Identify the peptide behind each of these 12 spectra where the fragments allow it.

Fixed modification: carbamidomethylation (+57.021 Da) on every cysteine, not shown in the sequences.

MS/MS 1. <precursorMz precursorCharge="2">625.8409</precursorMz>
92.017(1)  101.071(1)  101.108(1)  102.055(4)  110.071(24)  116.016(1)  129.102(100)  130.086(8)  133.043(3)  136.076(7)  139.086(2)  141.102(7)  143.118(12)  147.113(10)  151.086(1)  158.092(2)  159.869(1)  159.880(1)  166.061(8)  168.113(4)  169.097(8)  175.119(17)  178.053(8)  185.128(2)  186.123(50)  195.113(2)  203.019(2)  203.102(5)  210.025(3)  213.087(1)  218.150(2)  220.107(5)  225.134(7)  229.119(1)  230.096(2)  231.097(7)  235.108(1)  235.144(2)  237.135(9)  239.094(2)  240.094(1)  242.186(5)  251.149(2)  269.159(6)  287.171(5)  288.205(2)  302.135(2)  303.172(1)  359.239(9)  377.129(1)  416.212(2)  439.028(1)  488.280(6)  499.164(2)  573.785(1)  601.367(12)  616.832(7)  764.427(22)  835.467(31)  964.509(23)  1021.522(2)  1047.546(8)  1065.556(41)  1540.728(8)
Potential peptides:
1) GKTEAYLEAIR - almost certain, 99%
Labelled peaks:
101.108: immonium K
102.055: immonium E
136.076: immonium Y
158.092: y1-NH3
168.113: b2-H2O
169.097: b2-NH3
175.119: y1
185.128: internal AI
186.123: b2
203.102: internal TE-CO
213.087: internal TE-H2O
231.097: internal TE
235.108: internal AY
269.159: b3-H2O
287.171: b3
288.205: y2
302.135: internal TEA
359.239: y3
416.212: b4
488.280: y4
601.367: y5
616.832: precursor-H2O^2+
764.427: y6
835.467: y7
964.509: y8
1047.546: y9-H2O
1065.556: y9

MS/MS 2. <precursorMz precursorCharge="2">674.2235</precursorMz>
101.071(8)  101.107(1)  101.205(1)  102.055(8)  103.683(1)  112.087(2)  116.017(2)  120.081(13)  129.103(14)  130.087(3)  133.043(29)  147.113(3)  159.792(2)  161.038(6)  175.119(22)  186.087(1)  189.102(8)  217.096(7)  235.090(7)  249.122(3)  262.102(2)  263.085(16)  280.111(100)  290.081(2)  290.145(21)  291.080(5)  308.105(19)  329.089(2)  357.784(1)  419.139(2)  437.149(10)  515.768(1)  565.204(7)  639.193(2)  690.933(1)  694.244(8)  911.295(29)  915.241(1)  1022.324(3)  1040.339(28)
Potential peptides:
1) CFEGCECDDR - almost certain, 99%
Labelled peaks:
102.055: immonium E
112.087: immonium R-NH3
120.081: immonium F
133.043: a1
175.119: y1
280.111: a2
290.081: internal CE
290.145: y2
308.105: b2
419.139: b3-H2O
437.149: b3
565.204: y4
694.244: y5
911.295: y7
1022.324: y8-H2O
1040.339: y8

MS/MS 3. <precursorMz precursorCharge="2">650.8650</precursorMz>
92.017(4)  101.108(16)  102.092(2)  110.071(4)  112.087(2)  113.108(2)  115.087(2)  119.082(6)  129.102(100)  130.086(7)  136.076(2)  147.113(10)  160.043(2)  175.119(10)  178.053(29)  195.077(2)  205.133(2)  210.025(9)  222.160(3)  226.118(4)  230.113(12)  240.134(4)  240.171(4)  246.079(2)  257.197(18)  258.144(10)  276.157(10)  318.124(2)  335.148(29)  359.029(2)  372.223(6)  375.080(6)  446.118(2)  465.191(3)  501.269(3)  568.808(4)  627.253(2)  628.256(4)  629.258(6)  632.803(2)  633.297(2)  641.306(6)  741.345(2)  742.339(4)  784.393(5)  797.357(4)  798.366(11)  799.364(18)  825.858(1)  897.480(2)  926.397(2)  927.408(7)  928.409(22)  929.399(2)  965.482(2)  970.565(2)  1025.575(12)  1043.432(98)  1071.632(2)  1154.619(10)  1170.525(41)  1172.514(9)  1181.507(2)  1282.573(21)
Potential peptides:
1) TQTPRAELKEK - highly likely, 90%
Labelled peaks:
101.108: immonium K
112.087: immonium R-NH3
129.102: y1-H2O
130.086: y1-NH3
147.113: y1
230.113: b2
258.144: y2-H2O
276.157: y2
568.808: b10-H2O^2+
784.393: b7
897.480: b8
970.565: y8
1025.575: b9
1071.632: y9
1154.619: b10

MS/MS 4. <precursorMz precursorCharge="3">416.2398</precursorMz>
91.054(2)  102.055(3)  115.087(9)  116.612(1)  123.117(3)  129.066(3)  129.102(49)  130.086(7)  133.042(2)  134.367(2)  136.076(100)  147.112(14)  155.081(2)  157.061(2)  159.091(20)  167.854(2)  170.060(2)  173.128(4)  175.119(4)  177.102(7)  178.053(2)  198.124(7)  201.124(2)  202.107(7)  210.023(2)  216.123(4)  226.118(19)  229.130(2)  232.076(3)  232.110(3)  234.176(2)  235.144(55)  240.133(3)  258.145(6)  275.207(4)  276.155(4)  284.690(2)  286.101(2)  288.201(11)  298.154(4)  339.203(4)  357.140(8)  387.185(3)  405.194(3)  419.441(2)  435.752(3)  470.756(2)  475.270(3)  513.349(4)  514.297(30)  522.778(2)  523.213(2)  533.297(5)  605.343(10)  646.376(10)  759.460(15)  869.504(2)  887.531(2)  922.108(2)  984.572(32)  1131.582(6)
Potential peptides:
1) YVPQLLKEEK - almost certain, 99%
Labelled peaks:
102.055: immonium E
129.102: y1-H2O
130.086: y1-NH3
136.076: immonium Y
147.112: y1
198.124: internal PQ-CO
226.118: internal PQ
235.144: a2
258.145: y2-H2O
276.155: y2
339.203: internal PQL
387.185: y3-H2O
405.194: y3
435.752: y7-NH3^2+
533.297: y4
646.376: y5
759.460: y6
869.504: y7-H2O
984.572: y8

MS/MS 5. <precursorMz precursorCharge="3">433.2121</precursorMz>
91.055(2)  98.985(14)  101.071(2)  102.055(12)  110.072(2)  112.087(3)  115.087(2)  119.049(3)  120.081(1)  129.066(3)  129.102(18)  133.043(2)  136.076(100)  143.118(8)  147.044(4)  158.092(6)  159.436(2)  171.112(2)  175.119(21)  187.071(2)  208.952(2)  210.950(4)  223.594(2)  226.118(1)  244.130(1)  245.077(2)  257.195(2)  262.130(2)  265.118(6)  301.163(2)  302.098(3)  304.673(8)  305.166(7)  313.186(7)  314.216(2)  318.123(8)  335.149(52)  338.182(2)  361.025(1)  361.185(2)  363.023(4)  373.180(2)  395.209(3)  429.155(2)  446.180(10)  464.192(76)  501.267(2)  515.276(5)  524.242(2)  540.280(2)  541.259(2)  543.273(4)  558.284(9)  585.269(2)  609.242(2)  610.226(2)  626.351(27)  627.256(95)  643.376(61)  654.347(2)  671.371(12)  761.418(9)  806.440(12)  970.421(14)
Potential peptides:
1) KKDEGLYECR - almost certain, 99%
Labelled peaks:
102.055: immonium E
112.087: immonium R-NH3
129.102: b2^2+
133.043: immonium C(cam)
136.076: immonium Y
143.118: internal GL-CO
158.092: y1-NH3
171.112: internal GL
175.119: y1
187.071: internal EG
223.594: y3-H2O^2+
244.130: internal KD
245.077: internal DE
257.195: b2
302.098: internal DEG
318.123: y2-NH3
335.149: y2
446.180: y3-H2O
464.192: y3
501.267: b4
540.280: b5-H2O
541.259: b5-NH3
558.284: b5
585.269: y9^2+
609.242: y4-H2O
610.226: y4-NH3
627.256: y4
643.376: a6
654.347: b6-NH3
671.371: b6

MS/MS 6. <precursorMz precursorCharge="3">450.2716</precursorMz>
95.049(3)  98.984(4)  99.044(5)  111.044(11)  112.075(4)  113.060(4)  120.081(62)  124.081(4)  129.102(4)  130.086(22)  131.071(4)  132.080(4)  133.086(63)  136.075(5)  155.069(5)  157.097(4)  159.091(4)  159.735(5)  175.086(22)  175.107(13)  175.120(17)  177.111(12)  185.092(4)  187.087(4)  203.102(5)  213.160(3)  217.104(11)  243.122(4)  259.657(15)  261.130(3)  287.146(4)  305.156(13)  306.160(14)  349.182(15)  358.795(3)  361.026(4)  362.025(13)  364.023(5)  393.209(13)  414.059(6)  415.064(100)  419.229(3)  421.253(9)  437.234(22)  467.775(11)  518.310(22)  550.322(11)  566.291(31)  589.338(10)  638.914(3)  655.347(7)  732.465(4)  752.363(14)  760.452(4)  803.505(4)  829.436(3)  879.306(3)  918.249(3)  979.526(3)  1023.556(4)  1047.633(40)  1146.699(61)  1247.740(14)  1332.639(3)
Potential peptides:
1) TTLLWVFVTLR - more likely than not, 75%
Labelled peaks:
120.081: immonium F
159.091: immonium W
175.107: a2
175.120: y1
185.092: b2-H2O
203.102: b2
1146.699: y9
1247.740: y10

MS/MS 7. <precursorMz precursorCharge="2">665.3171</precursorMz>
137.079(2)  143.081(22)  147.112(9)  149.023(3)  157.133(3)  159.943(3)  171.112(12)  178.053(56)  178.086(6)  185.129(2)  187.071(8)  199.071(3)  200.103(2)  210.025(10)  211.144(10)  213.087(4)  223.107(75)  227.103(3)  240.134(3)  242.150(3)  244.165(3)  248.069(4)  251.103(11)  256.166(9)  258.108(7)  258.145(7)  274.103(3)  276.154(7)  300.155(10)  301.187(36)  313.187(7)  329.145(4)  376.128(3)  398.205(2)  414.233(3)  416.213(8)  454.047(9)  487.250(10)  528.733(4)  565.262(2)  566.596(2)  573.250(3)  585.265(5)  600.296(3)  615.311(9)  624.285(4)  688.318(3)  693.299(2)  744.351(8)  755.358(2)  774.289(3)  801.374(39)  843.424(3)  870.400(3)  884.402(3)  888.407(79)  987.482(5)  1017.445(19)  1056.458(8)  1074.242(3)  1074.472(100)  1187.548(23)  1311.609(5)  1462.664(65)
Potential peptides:
1) AALGESGEQADGPK - almost certain, 99%
Labelled peaks:
143.081: b2
147.112: y1
157.133: internal AL-CO
171.112: internal LG
185.129: internal AL
187.071: internal GE
200.103: internal QA
242.150: internal ALG
244.165: y2
256.166: b3
258.108: internal EQ
274.103: internal GES
300.155: internal LGE
301.187: y3
313.187: b4
329.145: internal EQA
398.205: y4-H2O
416.213: y4
487.250: y5
528.733: y11-H2O^2+
615.311: y6
744.351: y7
801.374: y8
870.400: y9-H2O
888.407: y9
1017.445: y10
1056.458: y11-H2O
1074.472: y11
1187.548: y12

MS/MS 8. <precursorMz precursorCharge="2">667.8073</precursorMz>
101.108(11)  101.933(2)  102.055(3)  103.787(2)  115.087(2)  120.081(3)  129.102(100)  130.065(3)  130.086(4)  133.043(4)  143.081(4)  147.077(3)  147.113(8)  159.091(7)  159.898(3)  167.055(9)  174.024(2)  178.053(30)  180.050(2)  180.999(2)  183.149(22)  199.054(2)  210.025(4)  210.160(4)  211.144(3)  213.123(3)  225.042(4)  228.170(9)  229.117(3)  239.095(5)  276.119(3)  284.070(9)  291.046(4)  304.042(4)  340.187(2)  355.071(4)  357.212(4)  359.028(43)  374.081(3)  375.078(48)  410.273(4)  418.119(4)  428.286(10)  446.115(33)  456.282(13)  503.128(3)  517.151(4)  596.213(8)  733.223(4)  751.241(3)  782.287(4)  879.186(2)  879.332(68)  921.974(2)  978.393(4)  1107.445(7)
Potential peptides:
1) KVEVPGECCEK - almost certain, 99%
Labelled peaks:
101.108: a1
102.055: immonium E
129.102: y1-H2O
130.086: y1-NH3
133.043: immonium C(cam)
147.113: y1
210.160: b2-H2O
211.144: b2-NH3
228.170: b2
340.187: b3-NH3
357.212: b3
428.286: a4
456.282: b4
596.213: y4
733.223: internal PGECCE
782.287: y6
879.332: y7
978.393: y8
1107.445: y9

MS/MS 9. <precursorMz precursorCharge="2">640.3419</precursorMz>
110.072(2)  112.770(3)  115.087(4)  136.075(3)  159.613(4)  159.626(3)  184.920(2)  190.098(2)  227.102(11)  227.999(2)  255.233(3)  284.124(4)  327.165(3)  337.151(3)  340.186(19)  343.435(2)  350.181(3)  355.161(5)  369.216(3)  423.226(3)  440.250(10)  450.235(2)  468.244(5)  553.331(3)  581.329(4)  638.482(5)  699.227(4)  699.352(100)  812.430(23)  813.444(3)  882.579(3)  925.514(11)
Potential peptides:
1) AGPELLPQQGGGR - highly likely, 90%
Labelled peaks:
227.102: internal PE
284.124: internal GPE
327.165: a4
337.151: b4-H2O
340.186: internal PEL
350.181: y7^2+
355.161: b4
440.250: a5
450.235: b5-H2O
468.244: b5
553.331: a6
581.329: b6
699.352: y7
812.430: y8
925.514: y9

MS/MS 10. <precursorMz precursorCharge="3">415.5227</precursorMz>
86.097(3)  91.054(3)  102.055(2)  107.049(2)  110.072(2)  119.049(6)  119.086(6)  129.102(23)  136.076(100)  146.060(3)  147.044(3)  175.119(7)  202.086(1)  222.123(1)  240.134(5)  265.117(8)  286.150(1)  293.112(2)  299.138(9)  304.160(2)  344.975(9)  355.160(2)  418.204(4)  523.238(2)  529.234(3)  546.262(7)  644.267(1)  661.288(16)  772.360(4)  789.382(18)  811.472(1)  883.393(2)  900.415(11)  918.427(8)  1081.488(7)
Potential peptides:
1) YYEKDQNER - almost certain, 99%
Labelled peaks:
102.055: immonium E
136.076: immonium Y
175.119: y1
265.117: internal YE-CO
286.150: y2-H2O
293.112: internal YE
299.138: a2
304.160: y2
418.204: y3
529.234: y4-NH3
546.262: y4
644.267: y5-NH3
661.288: y5
772.360: y6-NH3
789.382: y6
900.415: y7-H2O
918.427: y7
1081.488: y8

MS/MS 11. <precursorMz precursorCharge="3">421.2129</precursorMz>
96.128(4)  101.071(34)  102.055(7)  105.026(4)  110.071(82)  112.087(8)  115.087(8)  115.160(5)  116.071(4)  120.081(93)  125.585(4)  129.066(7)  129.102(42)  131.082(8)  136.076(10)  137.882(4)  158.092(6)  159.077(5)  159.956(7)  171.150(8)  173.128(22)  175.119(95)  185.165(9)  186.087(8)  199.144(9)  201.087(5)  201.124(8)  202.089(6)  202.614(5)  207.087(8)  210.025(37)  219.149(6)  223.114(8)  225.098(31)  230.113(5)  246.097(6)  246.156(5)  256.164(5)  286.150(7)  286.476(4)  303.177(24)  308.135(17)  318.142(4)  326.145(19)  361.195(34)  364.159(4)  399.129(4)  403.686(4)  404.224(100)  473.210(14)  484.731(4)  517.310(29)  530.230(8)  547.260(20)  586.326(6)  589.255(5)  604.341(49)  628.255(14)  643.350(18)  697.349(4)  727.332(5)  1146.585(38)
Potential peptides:
1) HSTFGQSLTQR - almost certain, 99%
Labelled peaks:
101.071: immonium Q
110.071: immonium H
112.087: immonium R-NH3
120.081: immonium F
158.092: y1-NH3
173.128: internal SL-CO
175.119: y1
186.087: internal GQ
201.124: internal SL
202.614: y3^2+
207.087: b2-H2O
225.098: b2
230.113: internal TQ
286.150: y2-NH3
303.177: y2
308.135: b3-H2O
326.145: b3
364.159: b7-H2O^2+
404.224: y3
473.210: b4
517.310: y4
530.230: b5
586.326: y5-H2O
604.341: y5

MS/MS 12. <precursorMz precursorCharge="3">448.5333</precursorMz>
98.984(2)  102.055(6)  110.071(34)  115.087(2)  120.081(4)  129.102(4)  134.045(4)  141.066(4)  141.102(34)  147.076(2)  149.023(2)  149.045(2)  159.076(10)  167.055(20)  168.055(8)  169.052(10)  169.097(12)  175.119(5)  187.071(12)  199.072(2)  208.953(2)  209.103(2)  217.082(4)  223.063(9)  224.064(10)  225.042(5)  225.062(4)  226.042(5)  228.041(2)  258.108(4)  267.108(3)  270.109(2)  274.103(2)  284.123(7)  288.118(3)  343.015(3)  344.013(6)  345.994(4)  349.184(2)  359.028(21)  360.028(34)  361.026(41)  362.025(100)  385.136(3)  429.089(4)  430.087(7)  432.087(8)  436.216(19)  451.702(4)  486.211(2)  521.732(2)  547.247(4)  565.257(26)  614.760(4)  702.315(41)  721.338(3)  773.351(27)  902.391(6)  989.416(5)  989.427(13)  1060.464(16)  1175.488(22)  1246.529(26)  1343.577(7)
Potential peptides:
1) TTASTNM(+15.99)NASSSR - highly likely, 90%
Labelled peaks:
175.119: y1
349.184: y3
436.216: y4
1343.577: precursor

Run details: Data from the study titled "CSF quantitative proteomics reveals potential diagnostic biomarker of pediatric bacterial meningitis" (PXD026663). The biological material was derived from Homo sapiens. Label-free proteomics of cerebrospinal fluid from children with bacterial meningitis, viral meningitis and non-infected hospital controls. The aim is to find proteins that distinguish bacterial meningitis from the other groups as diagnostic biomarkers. Proteins were digested with trypsin. MS instrument: Q Exactive. Fragments with a clear isotope pattern were recalculated as singly charged ions.